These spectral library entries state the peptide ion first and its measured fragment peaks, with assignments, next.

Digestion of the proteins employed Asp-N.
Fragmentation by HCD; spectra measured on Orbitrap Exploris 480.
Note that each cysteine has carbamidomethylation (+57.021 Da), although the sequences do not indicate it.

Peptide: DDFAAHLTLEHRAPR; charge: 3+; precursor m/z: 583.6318
mz=120.081 intensity=100 ann=imm(F), mz=129.102 intensity=24, mz=131.082 intensity=6, mz=133.061 intensity=10, mz=166.053 intensity=6, mz=169.134 intensity=25
mz=175.119 intensity=7 ann=y1, mz=185.056 intensity=12, mz=197.129 intensity=10, mz=203.067 intensity=12 ann=a2, mz=209.104 intensity=11 ann=internal AH, mz=219.113 intensity=6 ann=internal FA
mz=223.156 intensity=7 ann=internal HL-28, mz=231.061 intensity=19 ann=b2, mz=251.151 intensity=8 ann=internal HL, mz=280.141 intensity=8 ann=internal AAH, mz=284.160 intensity=6, mz=318.688 intensity=41 ann=y5^2
mz=331.659 intensity=16, mz=363.198 intensity=17, mz=378.130 intensity=20 ann=b3, mz=410.567 intensity=25, mz=425.563 intensity=8, mz=434.246 intensity=14
mz=448.919 intensity=7, mz=449.168 intensity=12 ann=b4, mz=457.926 intensity=13 ann=y12^3, mz=478.227 intensity=13, mz=486.261 intensity=6, mz=490.275 intensity=28 ann=y8^2
mz=506.947 intensity=25 ann=y13^3, mz=524.285 intensity=10, mz=537.814 intensity=5 ann=y9-18^2, mz=545.291 intensity=6 ann=y14^3, mz=546.818 intensity=50 ann=y9^2, mz=565.256 intensity=16
mz=571.954 intensity=5, mz=606.835 intensity=7 ann=y10-17^2, mz=615.348 intensity=79 ann=y10^2, mz=636.372 intensity=6 ann=y5, mz=637.337 intensity=31, mz=642.355 intensity=7 ann=y11-17^2
mz=649.356 intensity=6, mz=650.866 intensity=82 ann=y11^2, mz=662.311 intensity=47, mz=677.873 intensity=12 ann=y12-17^2, mz=680.849 intensity=10, mz=681.353 intensity=18
mz=686.386 intensity=76 ann=y12^2, mz=691.379 intensity=7, mz=715.384 intensity=26, mz=723.402 intensity=10, mz=728.393 intensity=34, mz=730.887 intensity=6
mz=737.400 intensity=16, mz=737.898 intensity=16, mz=759.918 intensity=23 ann=y13^2, mz=779.411 intensity=11, mz=779.923 intensity=5, mz=821.461 intensity=8
mz=823.439 intensity=6, mz=835.460 intensity=6, mz=962.521 intensity=12 ann=y8-17, mz=1075.600 intensity=7 ann=y9-17
Confidence: very strong, 99%